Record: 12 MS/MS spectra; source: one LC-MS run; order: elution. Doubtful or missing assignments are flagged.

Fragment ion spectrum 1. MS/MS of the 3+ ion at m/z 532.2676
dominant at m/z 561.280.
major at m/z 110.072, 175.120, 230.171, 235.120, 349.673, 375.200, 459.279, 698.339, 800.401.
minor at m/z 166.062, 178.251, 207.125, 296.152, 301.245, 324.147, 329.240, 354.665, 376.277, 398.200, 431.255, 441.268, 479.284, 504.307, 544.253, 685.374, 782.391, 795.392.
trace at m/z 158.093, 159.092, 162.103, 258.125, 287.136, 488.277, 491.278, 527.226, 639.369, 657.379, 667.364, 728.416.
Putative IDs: no confident match

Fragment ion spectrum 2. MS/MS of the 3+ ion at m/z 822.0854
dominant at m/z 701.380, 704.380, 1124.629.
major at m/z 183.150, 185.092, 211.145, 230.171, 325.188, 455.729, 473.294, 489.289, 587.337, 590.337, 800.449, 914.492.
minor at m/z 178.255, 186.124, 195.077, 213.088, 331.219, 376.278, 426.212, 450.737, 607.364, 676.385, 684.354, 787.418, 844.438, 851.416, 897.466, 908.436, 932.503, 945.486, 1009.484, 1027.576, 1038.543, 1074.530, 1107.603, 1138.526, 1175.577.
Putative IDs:
1. (+229.16)-TGTTNM(+15.99)GTETTPINVNND(-18.01)K(+229.16) (fairly high, 90%)
Modifications: a TMT 6/10/11-plex tag on the N-terminus, oxidation on M6, dehydration on D18 and a TMT 6/10/11-plex tag on K19 | Calculated mass: 2463.2317 Da | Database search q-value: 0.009
Assigned peaks:
376.28,y1
473.29,y2
587.34,y3
701.38,y4
800.45,y5
914.49,y6
1027.58,y7
1124.63,y8
331.22,b1
489.29,b3
590.34,b4
704.38,b5
851.42,b6
908.44,b7
1009.48,b8
1138.53,b9
684.35,y4-NH3
897.47,y6-NH3
1107.60,y8-NH3
787.42,b6-CH4SO
844.44,b7-CH4SO
945.49,b8-CH4SO
1074.53,b9-CH4SO
1175.58,b10-CH4SO
676.39,a5
183.15,int PI-CO
211.15,int PI
325.19,int PIN
230.17,tag ion

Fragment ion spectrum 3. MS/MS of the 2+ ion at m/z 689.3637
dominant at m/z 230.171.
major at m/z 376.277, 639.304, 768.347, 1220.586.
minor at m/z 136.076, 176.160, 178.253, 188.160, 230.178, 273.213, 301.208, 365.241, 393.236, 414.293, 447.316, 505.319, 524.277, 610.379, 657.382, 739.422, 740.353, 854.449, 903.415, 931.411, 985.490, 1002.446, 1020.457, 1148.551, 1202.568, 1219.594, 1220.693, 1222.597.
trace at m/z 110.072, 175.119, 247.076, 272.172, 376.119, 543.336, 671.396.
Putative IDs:
1. (+229.16)-YMDEYAK(+229.16) (high, 99%)
Modifications: a TMT 6/10/11-plex tag on the N-terminus and a TMT 6/10/11-plex tag on K7 | Calculated mass: 1376.7052 Da | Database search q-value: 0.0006
Assigned peaks:
376.28,y1
447.32,y2
610.38,y3
739.42,y4
854.45,y5
985.49,y6
393.24,b1
524.28,b2
639.30,b3
768.35,b4
931.41,b5
1002.45,b6
365.24,a1
740.35,a4
903.42,a5
247.08,int MD
376.12,int MDE
136.08,imm(Y)
230.17,tag ion

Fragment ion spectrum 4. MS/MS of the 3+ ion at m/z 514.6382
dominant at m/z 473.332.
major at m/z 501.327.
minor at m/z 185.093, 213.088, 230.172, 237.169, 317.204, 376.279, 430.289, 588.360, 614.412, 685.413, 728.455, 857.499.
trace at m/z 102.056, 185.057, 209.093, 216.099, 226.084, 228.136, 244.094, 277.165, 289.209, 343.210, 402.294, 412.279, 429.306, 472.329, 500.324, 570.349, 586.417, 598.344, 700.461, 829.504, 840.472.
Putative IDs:
1. (+229.16)-SIAINQ(+0.98)PDPK(+229.16) (high, 98%)
Modifications: a TMT 6/10/11-plex tag on the N-terminus, deamidation on Q6 and a TMT 6/10/11-plex tag on K10 | Calculated mass: 1540.8867 Da | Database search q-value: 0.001
Assigned peaks:
376.28,y1
473.33,y2
237.17,y2²⁺
588.36,y3
685.41,y4
343.21,y4²⁺
317.20,b1
430.29,b2
501.33,b3
614.41,b4
728.46,b5
857.50,b6
570.35,y3-H2O
412.28,b2-H2O
840.47,b6-NH3
289.21,a1
402.29,a2
586.42,a4
700.46,a5
829.50,a6
185.09,int PD-CO
213.09,int PD
216.10,int NQ(+0.98)-CO
228.14,int IN
244.09,int NQ(+0.98)
230.17,tag ion

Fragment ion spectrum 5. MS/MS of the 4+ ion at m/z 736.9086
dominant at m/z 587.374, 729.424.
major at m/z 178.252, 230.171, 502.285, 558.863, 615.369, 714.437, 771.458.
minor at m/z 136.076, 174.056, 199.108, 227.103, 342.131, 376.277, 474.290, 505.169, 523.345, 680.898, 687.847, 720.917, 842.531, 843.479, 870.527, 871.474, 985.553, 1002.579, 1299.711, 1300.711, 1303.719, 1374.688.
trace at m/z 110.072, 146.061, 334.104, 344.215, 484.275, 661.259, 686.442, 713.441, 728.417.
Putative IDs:
1. (+229.16)-NGTIVGVDW(+31.99)NGIPEDATK(+229.16)PNK(+229.16) (fairly high, 85%)
Modifications: a TMT 6/10/11-plex tag on the N-terminus, dioxidation on W9, a TMT 6/10/11-plex tag on K18 and a TMT 6/10/11-plex tag on K21 | Calculated mass: 2943.5910 Da | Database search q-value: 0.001
Assigned peaks:
376.28,y1
587.37,y3
523.35,y5²⁺
558.86,y6²⁺
680.90,y8²⁺
729.42,y9²⁺
344.22,b1
502.29,b3
615.37,b4
714.44,b5
771.46,b6
870.53,b7
985.55,b8
1374.69,b11
720.92,y9-NH3²⁺
484.28,b3-H2O
474.29,a3
686.44,a5
842.53,a7
199.11,int PE-CO
227.10,int PE
334.10,int DW(+31.99)
342.13,int PED
505.17,int DW(+31.99)NG
871.47,int PEDATK(+229.16)
230.17,tag ion

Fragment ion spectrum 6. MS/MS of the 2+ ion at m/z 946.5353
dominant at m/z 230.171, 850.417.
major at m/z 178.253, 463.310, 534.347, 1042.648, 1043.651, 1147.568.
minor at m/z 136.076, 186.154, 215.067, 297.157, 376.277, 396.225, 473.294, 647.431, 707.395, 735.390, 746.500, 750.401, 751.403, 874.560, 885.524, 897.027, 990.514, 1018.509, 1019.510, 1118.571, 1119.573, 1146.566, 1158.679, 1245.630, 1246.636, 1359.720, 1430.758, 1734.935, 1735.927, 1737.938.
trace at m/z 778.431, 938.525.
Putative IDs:
1. (+229.16)-NYK(+100.02)DPAQVLASK(+229.16) (fairly high, 90%)
Modifications: a TMT 6/10/11-plex tag on the N-terminus, succinylation on K3 and a TMT 6/10/11-plex tag on K12 | Calculated mass: 1891.0457 Da | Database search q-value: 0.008
Assigned peaks:
376.28,y1
463.31,y2
534.35,y3
647.43,y4
746.50,y5
874.56,y6
1042.65,y8
735.39,b3
850.42,b4
1018.51,b6
1146.57,b7
1245.63,b8
707.40,a3
990.51,a6
1118.57,a7
297.16,int PAQ
396.23,int PAQV
136.08,imm(Y)
230.17,tag ion
1019.51,b6+i
1043.65,y8+i
1119.57,a7+i
1147.57,b7+i

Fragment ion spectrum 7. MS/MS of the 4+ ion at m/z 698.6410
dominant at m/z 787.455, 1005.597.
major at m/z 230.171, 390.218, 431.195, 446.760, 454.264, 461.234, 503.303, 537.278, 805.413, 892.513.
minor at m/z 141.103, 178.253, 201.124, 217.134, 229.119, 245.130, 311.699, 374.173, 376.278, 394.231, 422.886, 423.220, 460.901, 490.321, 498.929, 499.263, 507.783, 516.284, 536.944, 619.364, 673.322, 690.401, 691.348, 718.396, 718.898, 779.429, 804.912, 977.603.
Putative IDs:
1. (+229.16)-SHPVELIPFEGIEVEVPAQ(+0.98)NK(+229.16) (high, 98%)
Modifications: a TMT 6/10/11-plex tag on the N-terminus, deamidation on Q19 and a TMT 6/10/11-plex tag on K21 | Calculated mass: 2790.5209 Da | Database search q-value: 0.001
Assigned peaks:
376.28,y1
490.32,y2
619.36,y3
690.40,y4
787.46,y5
394.23,y5²⁺
454.26,b2
779.43,b5
390.22,b5²⁺
892.51,b6
446.76,b6²⁺
1005.60,b7
503.30,b7²⁺
718.40,b11²⁺
977.60,a7
201.12,int VE-CO
217.13,int PF-CO
229.12,int VE
245.13,int PF
374.17,int PFE
431.20,int PFEG
673.32,int PFEGIE
230.17,tag ion
718.90,b11²⁺+i

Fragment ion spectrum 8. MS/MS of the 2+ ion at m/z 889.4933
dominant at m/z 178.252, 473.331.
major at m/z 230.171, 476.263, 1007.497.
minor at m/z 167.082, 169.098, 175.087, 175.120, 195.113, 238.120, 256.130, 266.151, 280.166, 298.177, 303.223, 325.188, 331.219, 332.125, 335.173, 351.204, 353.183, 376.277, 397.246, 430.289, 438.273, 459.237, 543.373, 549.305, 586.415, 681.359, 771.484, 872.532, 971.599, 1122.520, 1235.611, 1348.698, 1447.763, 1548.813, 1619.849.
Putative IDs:
1. (+229.16)-TVLIDTVW(+15.99)EPFGR (medium, 75%)
Assigned peaks:
175.12,y1
476.26,y4
1007.50,y8
1122.52,y9
1235.61,y10
1348.70,y11
1447.76,y12
331.22,b1
430.29,b2
543.37,b3
771.48,b5
872.53,b6
971.60,b7
459.24,y4-NH3
303.22,a1
230.17,tag ion

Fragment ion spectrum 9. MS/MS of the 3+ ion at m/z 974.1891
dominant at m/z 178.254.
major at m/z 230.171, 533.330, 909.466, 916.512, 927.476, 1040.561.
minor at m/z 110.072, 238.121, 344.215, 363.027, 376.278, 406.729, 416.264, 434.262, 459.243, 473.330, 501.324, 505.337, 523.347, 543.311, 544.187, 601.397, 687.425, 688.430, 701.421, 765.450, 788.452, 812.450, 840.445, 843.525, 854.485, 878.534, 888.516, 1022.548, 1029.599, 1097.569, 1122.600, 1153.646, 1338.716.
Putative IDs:
1. (+229.16)-NAQD(-18.01)SISLIQTAEGALNETHSILQR (very low, 20%)
2. (+229.16)-NAQDS(-18.01)ISLIQTAEGALNETHSILQR (very low, 10%)
Localization is not certain.
Assigned peaks for the leading candidate:
416.26,y3
854.49,y7
1097.57,y9
1338.72,y12
344.22,b1
543.31,b3
840.45,b6
927.48,b7
1040.56,b8
1153.65,b9
909.47,b7-H2O
1022.55,b8-H2O
812.45,a6
110.07,imm(H)
230.17,tag ion

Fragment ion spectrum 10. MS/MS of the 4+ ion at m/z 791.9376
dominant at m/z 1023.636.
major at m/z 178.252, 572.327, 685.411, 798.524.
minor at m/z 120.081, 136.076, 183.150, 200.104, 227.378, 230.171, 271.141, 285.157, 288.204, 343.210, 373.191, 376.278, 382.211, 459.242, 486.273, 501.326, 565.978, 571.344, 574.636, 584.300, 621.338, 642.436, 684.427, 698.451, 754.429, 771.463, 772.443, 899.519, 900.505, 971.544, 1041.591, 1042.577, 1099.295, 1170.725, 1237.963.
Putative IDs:
1. (+229.16)-N(+0.98)NILSQAAQAM(+15.99)LAQANQQPQGVLQLLR (low, 45%)
2. (+229.16)-NN(+0.98)ILSQAAQAM(+15.99)LAQANQQPQGVLQLLR (low, 45%)
Localization is not certain.
Assigned peaks for the leading candidate:
288.20,y2
642.44,y5
798.52,y7
1023.64,y9
459.24,b2
572.33,b3
685.41,b4
772.44,b5
900.51,b6
971.54,b7
1042.58,b8
754.43,b5-H2O
200.10,int QA
271.14,int QAA
285.16,int QGV
382.21,int PQGV
230.17,tag ion

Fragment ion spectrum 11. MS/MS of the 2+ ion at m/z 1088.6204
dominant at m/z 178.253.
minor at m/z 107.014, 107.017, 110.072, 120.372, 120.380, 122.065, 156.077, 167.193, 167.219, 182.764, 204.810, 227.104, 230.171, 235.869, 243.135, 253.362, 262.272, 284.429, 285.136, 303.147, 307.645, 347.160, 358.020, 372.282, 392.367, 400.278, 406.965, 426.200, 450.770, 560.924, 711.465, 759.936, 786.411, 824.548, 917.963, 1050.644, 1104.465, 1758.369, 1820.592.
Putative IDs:
1. (+229.16)-GIPITLPEVPAQESVIFH (fairly high, 90%)
Modifications: a TMT 6/10/11-plex tag on the N-terminus | Calculated mass: 2175.2142 Da | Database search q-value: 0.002
Assigned peaks:
156.08,y1
303.15,y2
400.28,b2
711.47,b5
824.55,b6
1050.64,b8
285.14,y2-H2O
372.28,a2
426.20,int PAQE
110.07,imm(H)
230.17,tag ion

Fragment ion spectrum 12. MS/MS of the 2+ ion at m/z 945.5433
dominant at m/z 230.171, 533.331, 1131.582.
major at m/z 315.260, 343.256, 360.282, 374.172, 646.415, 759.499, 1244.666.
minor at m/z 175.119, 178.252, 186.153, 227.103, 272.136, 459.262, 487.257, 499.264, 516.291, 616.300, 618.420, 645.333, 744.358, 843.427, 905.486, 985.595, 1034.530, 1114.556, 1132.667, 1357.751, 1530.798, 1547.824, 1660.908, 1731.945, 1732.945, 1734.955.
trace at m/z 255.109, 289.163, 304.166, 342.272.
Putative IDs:
1. (+229.16)-IW(+3.99)ILPEFIEQVNR (fairly high, 90%)
Modifications: a TMT 6/10/11-plex tag on the N-terminus and oxidation to kynurenine on W2 | Calculated mass: 1889.0614 Da | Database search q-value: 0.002
Assigned peaks:
175.12,y1
289.16,y2
516.29,y4
645.33,y5
905.49,y7
1034.53,y8
1131.58,y9
1244.67,y10
1357.75,y11
1547.82,y12
343.26,b1
533.33,b2
646.42,b3
759.50,b4
985.60,b6
1132.67,b7
272.14,y2-NH3
499.26,y4-NH3
1114.56,y9-NH3
1530.80,y12-NH3
315.26,a1
618.42,a3
227.10,int PE
304.17,int W(+3.99)I
374.17,int PEF
487.26,int LPEF
616.30,int PEFIE
744.36,int PEFIEQ
230.17,tag ion

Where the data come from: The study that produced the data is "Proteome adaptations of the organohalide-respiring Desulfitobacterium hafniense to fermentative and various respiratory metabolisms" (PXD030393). Sample: Desulfitobacterium hafniense DCB-2. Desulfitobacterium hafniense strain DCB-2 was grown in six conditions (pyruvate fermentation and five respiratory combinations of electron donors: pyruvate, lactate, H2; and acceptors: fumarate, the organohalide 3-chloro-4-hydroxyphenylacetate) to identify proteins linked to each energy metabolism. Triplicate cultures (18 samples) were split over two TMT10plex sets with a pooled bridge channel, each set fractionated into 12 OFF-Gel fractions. Sample details: strain: DCB-2; material: cells; extract: OFF-Gel peptide fraction; fraction: 02. Proteins were subjected to digestion with trypsin. MS2 spectra: HCD, acquired on Orbitrap Fusion Lumos.